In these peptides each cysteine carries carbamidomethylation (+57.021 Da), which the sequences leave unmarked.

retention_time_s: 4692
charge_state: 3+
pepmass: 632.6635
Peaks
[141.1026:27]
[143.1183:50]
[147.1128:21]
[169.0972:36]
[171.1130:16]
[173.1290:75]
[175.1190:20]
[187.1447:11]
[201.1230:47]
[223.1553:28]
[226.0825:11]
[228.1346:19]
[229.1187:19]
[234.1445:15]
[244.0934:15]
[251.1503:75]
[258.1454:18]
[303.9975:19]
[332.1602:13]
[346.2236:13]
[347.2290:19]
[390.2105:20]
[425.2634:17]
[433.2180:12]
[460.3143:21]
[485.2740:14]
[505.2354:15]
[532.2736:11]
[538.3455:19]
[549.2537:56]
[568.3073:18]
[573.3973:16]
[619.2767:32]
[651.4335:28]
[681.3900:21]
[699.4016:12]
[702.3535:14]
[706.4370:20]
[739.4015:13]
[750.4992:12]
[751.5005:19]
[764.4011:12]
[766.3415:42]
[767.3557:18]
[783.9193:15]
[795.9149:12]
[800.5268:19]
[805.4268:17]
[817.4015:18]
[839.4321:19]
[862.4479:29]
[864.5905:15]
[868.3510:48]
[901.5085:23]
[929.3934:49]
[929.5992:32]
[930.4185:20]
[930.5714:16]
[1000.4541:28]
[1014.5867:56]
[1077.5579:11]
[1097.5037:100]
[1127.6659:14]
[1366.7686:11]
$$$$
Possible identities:
  SNHSAQDGAVENLLLLSK	90%
Elemental formula: C80H134N24O29 | Theoretical neutral mass: 1894.9749 Da | Explained intensity: 10% | Neutral mass: 1894.969 Da
Fragment annotation:
* 147.11 = y1
* 234.14 = y2
* 347.23 = y3
* 460.31 = y4
* 573.40 = y5
* 800.53 = y7
* 868.35 = b9
Further peaks fit a co-eluting peptide: VQSAVITVPAYFNDSQR, 3+, precursor 632.33. Ions: y1 175.12, b2 228.13, y3 390.21, b5 485.27, y4 505.24, y5 619.28, b7 699.40, y8 1000.45, y9 1097.50

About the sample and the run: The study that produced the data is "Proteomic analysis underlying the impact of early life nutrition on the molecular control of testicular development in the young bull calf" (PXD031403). Source species: Bos taurus. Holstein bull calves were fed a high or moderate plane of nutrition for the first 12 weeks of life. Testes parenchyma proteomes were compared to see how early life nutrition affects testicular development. Sample conditions: material: testes parenchyma. Proteolysis: trypsin. The instrument was Q Exactive, and the fragmentation method was HCD.